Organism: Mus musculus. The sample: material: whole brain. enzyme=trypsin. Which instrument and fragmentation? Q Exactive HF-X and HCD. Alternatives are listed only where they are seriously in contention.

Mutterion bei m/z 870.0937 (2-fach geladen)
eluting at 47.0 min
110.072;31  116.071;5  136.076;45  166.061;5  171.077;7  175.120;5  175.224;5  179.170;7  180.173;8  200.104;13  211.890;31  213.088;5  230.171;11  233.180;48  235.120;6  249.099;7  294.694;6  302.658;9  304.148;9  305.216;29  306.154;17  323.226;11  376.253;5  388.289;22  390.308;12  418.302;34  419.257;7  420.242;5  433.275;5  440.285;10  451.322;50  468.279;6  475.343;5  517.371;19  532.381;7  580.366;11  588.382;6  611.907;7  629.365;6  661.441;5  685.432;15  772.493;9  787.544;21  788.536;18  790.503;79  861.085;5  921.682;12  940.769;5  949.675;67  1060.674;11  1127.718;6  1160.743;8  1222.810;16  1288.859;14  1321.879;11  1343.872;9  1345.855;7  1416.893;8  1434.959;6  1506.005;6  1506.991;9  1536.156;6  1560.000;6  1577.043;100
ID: [+304.2071]-IVK[+304.2071]PLEK[+304.2071] (confidence 90%)
Formula: C63[13C]21H146N12[15N]6O19
Calculated monoisotopic mass: 1738.1538 Da
Error: +10.9 ppm
Intensity explained: 38%
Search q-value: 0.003
From protein: Nestin (Nes, Q6P5H2)
Organism: Mus musculus
Precursor neutral mass: 1738.173 Da
Stretches of unproven order: P4-L5
Assigned peaks:
| m/z | ion |
|---|---|
| 305.216 | cleaved tag |
| 390.308 | a1 |
| 418.302 | b1 |
| 451.322 | y1 |
| 517.371 | b2 |
| 580.366 | y2 |
| 611.907 | y5++ |
| 661.441 | y6++ |
| 772.493 | y4-H2O |
| 790.503 | y4 |
| 861.085 | precursor-H2O++ |
| 921.682 | a3 |
| 949.675 | b3 |
| 1222.810 | y5 |
| 1288.859 | b6 |
| 1321.879 | y6 |